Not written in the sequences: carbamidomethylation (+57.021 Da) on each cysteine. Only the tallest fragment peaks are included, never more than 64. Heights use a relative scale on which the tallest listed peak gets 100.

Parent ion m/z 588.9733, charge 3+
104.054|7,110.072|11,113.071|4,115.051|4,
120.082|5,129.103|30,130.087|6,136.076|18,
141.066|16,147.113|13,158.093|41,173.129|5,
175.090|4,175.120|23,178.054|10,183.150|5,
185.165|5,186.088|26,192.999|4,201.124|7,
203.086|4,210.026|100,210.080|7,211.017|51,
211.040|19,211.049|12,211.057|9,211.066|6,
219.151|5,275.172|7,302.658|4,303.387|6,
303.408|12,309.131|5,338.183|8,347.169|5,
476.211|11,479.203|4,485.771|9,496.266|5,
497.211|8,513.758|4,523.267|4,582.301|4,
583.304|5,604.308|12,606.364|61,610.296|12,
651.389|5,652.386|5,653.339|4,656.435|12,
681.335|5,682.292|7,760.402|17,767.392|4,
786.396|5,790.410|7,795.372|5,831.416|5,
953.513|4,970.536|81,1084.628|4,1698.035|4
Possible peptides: {"NASTGNHIPIGVKEGDR": 0.99}
Calculated mass: 1763.8915 Da
Precursor error: +3.7 ppm
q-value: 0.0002
Species: Drosophila melanogaster
Order not shown by the fragments: N1-A2, S3-H7, P9-I10, G11-V12, G15-D16
Fragment annotation:
110.072  H immonium
158.093  a_2
175.120  y_1
186.088  b_2
302.658  y_5++
309.131  int GNH
347.169  y_3
476.211  y_4
485.771  y_9++
604.308  y_5
682.292  b_7
760.402  y_7
790.410  y_15++
795.372  b_8
953.513  y_9-NH3
970.536  y_9

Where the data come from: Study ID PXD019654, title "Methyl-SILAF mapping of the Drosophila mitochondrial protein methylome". Sample from Drosophila melanogaster. The digestion used trypsin. Fragmentation type: HCD.